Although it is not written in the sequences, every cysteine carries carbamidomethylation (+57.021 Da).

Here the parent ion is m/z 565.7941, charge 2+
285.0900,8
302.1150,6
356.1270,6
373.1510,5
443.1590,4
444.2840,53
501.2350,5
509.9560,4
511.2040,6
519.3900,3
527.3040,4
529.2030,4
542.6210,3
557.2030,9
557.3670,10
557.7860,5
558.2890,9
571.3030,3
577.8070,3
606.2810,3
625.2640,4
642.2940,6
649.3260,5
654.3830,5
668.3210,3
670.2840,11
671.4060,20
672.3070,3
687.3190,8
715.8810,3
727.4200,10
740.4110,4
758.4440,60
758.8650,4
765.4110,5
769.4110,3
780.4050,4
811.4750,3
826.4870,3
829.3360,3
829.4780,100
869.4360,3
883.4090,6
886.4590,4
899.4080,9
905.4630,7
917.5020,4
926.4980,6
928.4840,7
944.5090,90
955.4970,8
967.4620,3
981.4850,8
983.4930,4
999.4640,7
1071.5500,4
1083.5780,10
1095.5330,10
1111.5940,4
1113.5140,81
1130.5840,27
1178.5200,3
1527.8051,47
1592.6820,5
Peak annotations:
ion	m/z
y4	444.2840
y5 +I	557.3670
y6 +N	671.4060
y7 +S	758.4440
y8 +A	829.4780
y9 +D	944.5090
b2 +WD	302.1150
b3 +A	373.1510
b6 +SNI	687.3190
y6-NH3	654.3830
y8-H2O	811.4750
y9-H2O	926.4980
b5-NH3	557.2030
b6-NH3	670.2840
b9-NH3	967.4620
p	1130.5840
Rank 1: WDASNIPSLK - very high, 99%
Modifications: none; Formula: C51H79N13O16; Calculated monoisotopic mass: 1129.5768 Da; Precursor error: -2.8 ppm; Backbone bonds with an ion: 6 of 9; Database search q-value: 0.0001; Protein's organism: Phytophthora nicotianae; Neutral mass: 1129.574 Da

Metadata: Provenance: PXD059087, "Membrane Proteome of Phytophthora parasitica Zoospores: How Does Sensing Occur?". The biological material was derived from Phytophthora nicotianae. Proteins were subjected to digestion with trypsin. The peptides were measured on timsTOF Pro.